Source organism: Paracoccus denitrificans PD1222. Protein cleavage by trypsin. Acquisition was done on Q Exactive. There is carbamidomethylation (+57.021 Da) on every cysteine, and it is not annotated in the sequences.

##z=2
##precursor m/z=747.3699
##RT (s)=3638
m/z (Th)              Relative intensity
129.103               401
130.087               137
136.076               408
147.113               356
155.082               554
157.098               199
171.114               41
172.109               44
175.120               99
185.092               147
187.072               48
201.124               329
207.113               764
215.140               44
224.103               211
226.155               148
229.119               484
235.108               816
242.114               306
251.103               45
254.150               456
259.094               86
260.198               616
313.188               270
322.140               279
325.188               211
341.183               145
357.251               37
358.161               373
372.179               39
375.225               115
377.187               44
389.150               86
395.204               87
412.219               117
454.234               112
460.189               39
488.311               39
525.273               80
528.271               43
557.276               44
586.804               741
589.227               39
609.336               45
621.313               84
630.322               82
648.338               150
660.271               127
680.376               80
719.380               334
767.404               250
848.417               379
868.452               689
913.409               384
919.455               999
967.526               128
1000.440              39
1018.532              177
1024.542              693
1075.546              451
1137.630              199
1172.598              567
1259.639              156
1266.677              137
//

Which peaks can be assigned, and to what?
147.11  y(1)
260.20  y(2)
375.23  y(3)
488.31  y(4)
648.34  y(5)
719.38  y(6)
848.42  y(7)
919.46  y(8)
1018.53  y(9)
1075.55  y(10)
1172.60  y(11)
586.80  y(11)++
1259.64  y(12)
630.32  y(12)++
235.11  b(2)
322.14  b(3)
129.10  y(1)-H2O
130.09  y(1)-NH3
621.31  y(12)-H2O++
557.28  b(6)-H2O
207.11  a(2)
155.08  internal-PG
157.10  internal-GV
171.11  internal-VA
185.09  internal-SP
224.10  internal-SPG-H2O
242.11  internal-SPG
251.10  internal-YS
254.15  internal-PGV
325.19  internal-PGVA
341.18  internal-SPGV
389.15  internal-CLD
454.23  internal-PGVAE
460.19  internal-ACLD
136.08  Y immonium

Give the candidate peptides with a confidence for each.
AYSPGVAEACLDIK 0.99
Looks chimeric with: VEELGVTSATIGYR/2 at m/z 747.90, with y(1) 175.12, b(2) 229.12, b(3) 358.16, y(3) 395.20, b(5) 528.27, y(5) 609.34, y(6) 680.38, y(7) 767.40, y(8) 868.45, y(9) 967.53, y(10) 1024.54, y(11) 1137.63, y(12) 1266.68